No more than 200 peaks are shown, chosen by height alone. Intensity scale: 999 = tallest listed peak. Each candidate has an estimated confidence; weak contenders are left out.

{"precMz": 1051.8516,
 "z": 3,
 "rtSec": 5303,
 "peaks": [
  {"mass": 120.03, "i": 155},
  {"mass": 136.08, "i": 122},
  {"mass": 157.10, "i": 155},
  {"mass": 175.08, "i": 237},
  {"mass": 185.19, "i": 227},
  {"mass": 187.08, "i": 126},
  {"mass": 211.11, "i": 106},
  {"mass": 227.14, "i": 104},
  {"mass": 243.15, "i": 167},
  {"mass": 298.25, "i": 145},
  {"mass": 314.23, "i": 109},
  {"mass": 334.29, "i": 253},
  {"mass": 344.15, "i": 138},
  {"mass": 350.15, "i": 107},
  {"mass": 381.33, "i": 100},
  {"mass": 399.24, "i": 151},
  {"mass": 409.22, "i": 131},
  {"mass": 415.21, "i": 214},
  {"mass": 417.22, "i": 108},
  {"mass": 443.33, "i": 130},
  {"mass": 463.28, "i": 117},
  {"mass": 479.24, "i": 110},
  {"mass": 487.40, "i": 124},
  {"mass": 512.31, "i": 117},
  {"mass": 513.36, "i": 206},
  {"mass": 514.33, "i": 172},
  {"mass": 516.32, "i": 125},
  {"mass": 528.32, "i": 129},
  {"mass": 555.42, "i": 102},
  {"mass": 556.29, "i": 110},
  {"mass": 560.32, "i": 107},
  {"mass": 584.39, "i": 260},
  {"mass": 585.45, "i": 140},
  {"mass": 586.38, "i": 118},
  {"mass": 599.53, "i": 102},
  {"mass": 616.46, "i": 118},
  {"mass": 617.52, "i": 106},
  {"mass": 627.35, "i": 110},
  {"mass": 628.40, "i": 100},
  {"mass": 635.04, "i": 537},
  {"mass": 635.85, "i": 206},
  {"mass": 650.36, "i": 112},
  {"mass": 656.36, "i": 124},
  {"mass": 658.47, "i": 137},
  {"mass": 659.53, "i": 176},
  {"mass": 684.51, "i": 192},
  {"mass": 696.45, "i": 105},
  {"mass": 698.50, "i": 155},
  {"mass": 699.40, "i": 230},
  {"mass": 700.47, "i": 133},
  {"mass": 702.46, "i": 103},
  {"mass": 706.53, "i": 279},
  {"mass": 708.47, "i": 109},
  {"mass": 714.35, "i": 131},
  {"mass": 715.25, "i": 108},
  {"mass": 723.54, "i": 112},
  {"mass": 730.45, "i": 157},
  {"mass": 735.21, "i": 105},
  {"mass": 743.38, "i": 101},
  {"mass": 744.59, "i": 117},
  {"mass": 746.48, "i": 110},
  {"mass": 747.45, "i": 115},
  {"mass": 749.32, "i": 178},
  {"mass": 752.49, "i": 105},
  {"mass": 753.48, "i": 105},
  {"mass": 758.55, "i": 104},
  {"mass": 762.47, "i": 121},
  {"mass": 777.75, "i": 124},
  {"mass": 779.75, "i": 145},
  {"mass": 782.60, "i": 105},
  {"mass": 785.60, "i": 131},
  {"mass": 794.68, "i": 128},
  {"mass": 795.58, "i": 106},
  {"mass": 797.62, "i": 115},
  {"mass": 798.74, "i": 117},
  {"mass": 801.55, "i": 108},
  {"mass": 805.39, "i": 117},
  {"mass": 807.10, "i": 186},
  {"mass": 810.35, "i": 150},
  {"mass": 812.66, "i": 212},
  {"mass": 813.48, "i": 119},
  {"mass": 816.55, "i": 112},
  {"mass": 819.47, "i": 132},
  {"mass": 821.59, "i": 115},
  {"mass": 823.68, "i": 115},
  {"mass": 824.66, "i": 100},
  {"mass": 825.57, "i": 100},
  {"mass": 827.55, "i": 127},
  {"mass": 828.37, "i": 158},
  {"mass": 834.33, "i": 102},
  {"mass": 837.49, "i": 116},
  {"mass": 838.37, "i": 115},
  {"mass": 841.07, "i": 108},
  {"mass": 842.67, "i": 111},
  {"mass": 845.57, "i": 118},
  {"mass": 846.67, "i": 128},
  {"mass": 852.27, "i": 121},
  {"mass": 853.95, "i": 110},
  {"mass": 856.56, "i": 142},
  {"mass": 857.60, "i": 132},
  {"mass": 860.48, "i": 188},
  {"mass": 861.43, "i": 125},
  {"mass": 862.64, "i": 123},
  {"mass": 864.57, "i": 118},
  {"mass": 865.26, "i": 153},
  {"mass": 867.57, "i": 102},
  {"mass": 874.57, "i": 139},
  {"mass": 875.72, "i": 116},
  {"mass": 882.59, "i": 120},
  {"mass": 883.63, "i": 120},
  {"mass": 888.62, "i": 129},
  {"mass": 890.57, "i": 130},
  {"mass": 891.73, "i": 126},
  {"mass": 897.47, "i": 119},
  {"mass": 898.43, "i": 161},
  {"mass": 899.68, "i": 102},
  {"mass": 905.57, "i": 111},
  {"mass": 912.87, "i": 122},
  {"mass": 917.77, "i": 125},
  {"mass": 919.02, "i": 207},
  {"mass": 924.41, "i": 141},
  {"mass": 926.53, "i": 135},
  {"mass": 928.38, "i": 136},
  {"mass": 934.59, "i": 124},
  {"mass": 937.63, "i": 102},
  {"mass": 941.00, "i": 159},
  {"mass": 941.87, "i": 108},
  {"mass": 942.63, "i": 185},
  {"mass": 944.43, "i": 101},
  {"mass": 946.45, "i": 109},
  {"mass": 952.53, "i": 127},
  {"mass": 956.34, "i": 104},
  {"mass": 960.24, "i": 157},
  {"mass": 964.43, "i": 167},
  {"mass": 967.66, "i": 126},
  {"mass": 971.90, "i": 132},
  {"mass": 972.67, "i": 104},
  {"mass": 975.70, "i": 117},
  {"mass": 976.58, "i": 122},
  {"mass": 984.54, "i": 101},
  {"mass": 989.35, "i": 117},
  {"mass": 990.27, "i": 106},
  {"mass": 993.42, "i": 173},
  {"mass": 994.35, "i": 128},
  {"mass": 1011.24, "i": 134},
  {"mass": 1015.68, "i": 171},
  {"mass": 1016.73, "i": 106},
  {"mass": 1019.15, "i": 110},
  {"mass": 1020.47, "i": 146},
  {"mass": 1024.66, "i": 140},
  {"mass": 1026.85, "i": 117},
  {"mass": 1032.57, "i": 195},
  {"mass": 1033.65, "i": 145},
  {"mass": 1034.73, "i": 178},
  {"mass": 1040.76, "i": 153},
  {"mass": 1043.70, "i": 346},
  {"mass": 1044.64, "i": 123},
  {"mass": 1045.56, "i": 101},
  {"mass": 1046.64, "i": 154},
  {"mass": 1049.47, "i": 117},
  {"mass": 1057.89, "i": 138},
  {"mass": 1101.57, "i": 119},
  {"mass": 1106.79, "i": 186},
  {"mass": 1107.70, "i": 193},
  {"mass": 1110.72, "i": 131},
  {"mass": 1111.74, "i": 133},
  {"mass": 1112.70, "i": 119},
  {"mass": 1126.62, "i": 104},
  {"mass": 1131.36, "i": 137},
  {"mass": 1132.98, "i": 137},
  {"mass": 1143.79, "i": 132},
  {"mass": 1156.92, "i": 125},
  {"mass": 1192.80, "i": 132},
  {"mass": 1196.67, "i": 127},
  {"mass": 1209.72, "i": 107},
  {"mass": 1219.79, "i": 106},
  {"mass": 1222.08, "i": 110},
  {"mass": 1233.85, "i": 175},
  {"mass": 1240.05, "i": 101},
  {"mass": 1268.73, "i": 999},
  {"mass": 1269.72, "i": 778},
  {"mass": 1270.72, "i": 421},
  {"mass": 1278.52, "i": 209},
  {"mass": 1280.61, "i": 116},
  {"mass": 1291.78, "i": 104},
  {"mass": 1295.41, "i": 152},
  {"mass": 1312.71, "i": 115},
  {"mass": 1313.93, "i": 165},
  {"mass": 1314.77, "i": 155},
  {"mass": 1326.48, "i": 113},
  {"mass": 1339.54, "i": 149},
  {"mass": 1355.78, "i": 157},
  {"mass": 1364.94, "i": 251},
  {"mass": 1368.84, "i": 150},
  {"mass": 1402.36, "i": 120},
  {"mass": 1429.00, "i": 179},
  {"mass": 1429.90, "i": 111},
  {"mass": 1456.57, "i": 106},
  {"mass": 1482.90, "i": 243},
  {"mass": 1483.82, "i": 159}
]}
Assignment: LALETADEVVSVTETIDVPQAC[Carbamidomethyl]IADNHSR
Confidence: high, 99%
Alternative assignments: none
Modified residues: carbamidomethylation on C22; Elemental formula: C132H217N37O50S; Matched intensity: 20%; Bonds covered: 14 of 28; Neutral mass: 3152.533 Da
Assignments:
185.19  b2
298.25  b3
399.24  y3
513.36  y4
528.32  b5
599.53  b6
635.04  y11++
699.40  y6
700.47  y6 iso1
714.35  b7
798.74  y14++
812.66  y7
813.48  y7 iso1
942.63  b9
1043.70  y9
1044.64  y9 iso1
1106.79  y20++
1268.73  y11
1269.72  y11 iso1
1278.52  y23++
1313.93  y24++
1429.00  y26++
1482.90  y13
1483.82  y13 iso1

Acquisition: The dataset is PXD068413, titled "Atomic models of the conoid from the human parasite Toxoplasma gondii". The origin of the sample is Toxoplasma gondii. Proteolytic enzyme: trypsin. Instrument of acquisition: Orbitrap Eclipse. MS2 resolution: low (0.5 m/z tolerance).